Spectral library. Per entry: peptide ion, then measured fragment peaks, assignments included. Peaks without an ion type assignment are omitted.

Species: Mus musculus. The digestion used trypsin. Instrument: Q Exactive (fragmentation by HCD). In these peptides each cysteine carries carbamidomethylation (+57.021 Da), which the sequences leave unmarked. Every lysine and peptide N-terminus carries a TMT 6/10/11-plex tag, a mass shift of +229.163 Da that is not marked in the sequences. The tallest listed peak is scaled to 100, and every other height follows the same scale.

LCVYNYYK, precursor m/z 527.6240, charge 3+
133.043 2 Imm-C(cam)
136.075 100 Imm-Y
230.170 35 tag ion
250.118 3 internal YN-CO
278.113 3 internal YN
315.259 3 a1
343.254 12 b1
376.275 65 y1
475.289 5 a2
503.284 36 b2
539.338 23 y2
574.357 14 a3
602.352 24 b3
702.402 6 y3
737.420 2 a4
765.415 8 b4
799.419 3 y4-NH3
816.442 3 y4
879.457 8 b5
ID confidence: confident, 99%

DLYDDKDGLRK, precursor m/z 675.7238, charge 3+
136.075 5 Imm-Y
230.170 100 tag ion
317.202 8 a1
345.197 33 b1
351.744 82 y4++
376.275 41 y1
430.286 11 a2
458.280 12 b2
473.291 7 internal DK
560.994 7 y10+++
561.328 12 y10+++ isotope
579.374 11 y6-NH3++
587.886 29 y6++
621.343 6 b3
636.887 7 y7-NH3++
645.400 19 y7++
662.343 11 b7++
669.719 9 precursor-H2O+++
670.051 39 precursor-NH3+++
685.454 7 y4-NH3
702.481 22 y4
736.370 25 b4
840.986 9 y10++
841.489 13 y10++ isotope
851.396 22 b5
1323.682 14 b7
ID confidence: confident, 99%

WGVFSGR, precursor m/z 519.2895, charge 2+
112.087 9 Imm-R-NH3
120.081 71 Imm-F
158.092 20 y1-NH3
159.091 4 Imm-W
175.119 28 y1
215.114 8 y2-NH3
230.170 100 tag ion
302.145 8 y3-NH3
319.171 4 y3
388.256 4 a1
416.250 6 b1
449.214 5 y4-NH3
466.242 5 y4
473.271 14 b2
544.345 6 a3
572.339 21 b3
622.330 14 y6
719.407 10 b4
806.438 4 b5
ID confidence: confident, 99%

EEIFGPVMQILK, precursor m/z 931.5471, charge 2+
101.071 3 Imm-Q
104.053 5 Imm-M
120.081 7 Imm-F
155.081 3 internal GP
169.133 10 internal PV-CO
197.128 6 internal PV
230.169 85 tag ion
254.149 4 internal GPV
260.105 8 internal MQ
328.168 3 internal PVM
331.217 18 a1
359.212 35 b1
373.189 3 internal MQI
376.275 59 y1
385.189 2 internal GPVM
401.217 2 internal FGPV
456.228 6 internal PVMQ
460.259 22 a2
488.254 100 b2
489.358 40 y2
569.309 3 internal PVMQI
573.343 21 a3
601.337 52 b3
602.442 20 y3
713.473 4 y4-NH3
720.411 10 a4
730.499 13 y4
748.405 35 b4
805.426 36 b5
861.540 17 y5
902.477 3 b6
922.539 3 precursor-H2O++
973.552 12 a7
1001.547 21 b7
1057.661 15 y7
1104.595 2 a8
1114.682 22 y8
1132.587 12 b8
1232.652 3 a9
1260.645 16 b9
1261.755 14 y9
1373.729 7 b10
1374.845 4 y10
1486.814 4 b11
1503.875 4 y11
ID confidence: confident, 99%

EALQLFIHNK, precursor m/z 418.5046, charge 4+
101.071 18 Imm-Q
110.071 60 Imm-H
120.081 37 Imm-F
214.155 5 internal LQ-CO
223.155 3 internal IH-CO
230.170 30 tag ion
233.165 18 internal LF-CO
242.150 5 internal LQ
251.150 7 internal IH
252.109 5 internal HN
261.159 10 internal LF
305.678 3 y3-NH3++
314.192 57 y3++
331.217 13 a1
359.212 53 b1
370.734 11 y4++
376.275 23 y1
389.217 3 internal QLF
398.217 4 internal FIH
402.254 25 a2
412.239 2 b2-H2O
430.249 100 b2
444.268 5 y5++
473.292 5 y2-NH3
490.318 57 y2
500.810 5 y6++
515.339 7 a3
543.333 28 b3
556.325 5 y7-NH3++
610.351 2 y3-NH3
627.376 30 y3
671.391 6 b4
740.460 5 y4
887.526 1 y5
ID confidence: confident, 99%